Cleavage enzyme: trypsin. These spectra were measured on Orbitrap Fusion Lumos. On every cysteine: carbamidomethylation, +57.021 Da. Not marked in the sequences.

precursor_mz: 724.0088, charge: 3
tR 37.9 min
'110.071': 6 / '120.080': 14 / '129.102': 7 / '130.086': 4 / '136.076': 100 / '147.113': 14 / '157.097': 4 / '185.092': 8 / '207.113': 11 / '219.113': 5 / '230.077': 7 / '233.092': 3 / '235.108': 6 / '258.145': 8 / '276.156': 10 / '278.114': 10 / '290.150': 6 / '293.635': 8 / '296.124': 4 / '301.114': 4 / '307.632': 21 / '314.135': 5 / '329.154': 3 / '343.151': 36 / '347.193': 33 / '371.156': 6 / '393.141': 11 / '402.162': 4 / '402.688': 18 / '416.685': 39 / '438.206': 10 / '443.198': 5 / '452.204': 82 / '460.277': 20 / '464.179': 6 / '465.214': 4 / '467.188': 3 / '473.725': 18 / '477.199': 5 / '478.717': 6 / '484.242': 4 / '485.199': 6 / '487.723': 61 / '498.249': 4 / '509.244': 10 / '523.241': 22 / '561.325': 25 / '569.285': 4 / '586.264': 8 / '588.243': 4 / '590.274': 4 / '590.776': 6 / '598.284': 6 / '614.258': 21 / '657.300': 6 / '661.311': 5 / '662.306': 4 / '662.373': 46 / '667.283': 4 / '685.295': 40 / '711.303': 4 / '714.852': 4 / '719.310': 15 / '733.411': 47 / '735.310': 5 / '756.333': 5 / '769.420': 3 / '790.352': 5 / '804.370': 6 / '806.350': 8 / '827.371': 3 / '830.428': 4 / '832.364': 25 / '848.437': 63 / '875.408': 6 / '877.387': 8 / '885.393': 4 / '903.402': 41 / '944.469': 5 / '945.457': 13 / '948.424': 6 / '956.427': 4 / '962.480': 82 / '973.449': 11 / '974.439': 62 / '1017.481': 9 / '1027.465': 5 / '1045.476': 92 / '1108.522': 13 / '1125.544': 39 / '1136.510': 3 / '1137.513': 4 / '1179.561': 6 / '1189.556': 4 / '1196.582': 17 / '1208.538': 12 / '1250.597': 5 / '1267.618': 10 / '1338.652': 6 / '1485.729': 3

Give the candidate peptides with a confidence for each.
PSEYHAFAAAYNDATTIAEK [very high]

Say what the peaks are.
110.07 H immonium
120.08 F immonium
129.10 y1-H2O
130.09 y1-NH3
136.08 Y immonium
147.11 y1
157.10 a2
185.09 b2
207.11 internal AY-CO
219.11 internal AF
230.08 internal ND
235.11 internal AY
258.15 y2-H2O
276.16 y2
278.11 internal YN
290.15 internal AFA
296.12 b3-H2O
301.11 internal NDA
307.63 b5^2
314.14 b3
343.15 b6^2
347.19 y3
393.14 internal YND
402.16 internal NDAT
416.69 b7^2
443.20 b8-H2O^2
452.20 b8^2
460.28 y4
464.18 internal AYND
477.20 b4
478.72 b9-H2O^2
487.72 b9^2
523.24 b10^2
561.33 y5
586.26 a5
614.26 b5
657.30 a6
662.37 y6
667.28 b6-H2O
685.30 b6
719.31 b13^2
733.41 y7
804.37 a7
830.43 y8-H2O
832.36 b7
848.44 y8
875.41 a8
885.39 b8-H2O
903.40 b8
944.47 y9-H2O
945.46 y9-NH3
956.43 b9-H2O
962.48 y9
974.44 b9
1017.48 a10
1027.47 b10-H2O
1045.48 b10
1108.52 y10-NH3
1125.54 y10
1179.56 y11-NH3
1196.58 y11
1208.54 b11
1250.60 y12-NH3
1267.62 y12
1338.65 y13
1485.73 y14